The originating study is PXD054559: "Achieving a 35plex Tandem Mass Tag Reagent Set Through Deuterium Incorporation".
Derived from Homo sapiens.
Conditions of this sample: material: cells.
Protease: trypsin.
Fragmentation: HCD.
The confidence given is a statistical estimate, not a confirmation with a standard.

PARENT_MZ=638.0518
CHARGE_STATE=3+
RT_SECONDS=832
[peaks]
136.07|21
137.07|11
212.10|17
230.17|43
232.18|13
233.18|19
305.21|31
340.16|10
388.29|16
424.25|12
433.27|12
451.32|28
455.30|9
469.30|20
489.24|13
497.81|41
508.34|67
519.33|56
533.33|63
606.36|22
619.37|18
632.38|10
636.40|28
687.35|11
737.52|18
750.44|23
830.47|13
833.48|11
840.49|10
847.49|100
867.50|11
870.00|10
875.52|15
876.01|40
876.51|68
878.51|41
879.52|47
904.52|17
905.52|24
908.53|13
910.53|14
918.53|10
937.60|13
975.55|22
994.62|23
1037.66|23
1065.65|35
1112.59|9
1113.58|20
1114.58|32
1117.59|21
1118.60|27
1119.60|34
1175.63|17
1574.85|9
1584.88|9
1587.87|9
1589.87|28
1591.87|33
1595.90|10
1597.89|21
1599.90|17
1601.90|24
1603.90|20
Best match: [TMTpro]-K[TMTpro]AERSHSGK[TMTpro]
Assignment confidence: 0.50
Next best: [TMTpro]-K[TMTpro]HC[Carbamidomethyl]LEQGK[TMTpro], 0.15
More than one peptide fits the precursor and some of the fragments.
Annotation (top candidate):
ion	m/z
whole tag	305.21
y1	451.32
b3^2	469.30
y2	508.34
precursor-NH3^3	632.38
b1	737.52
b3	937.60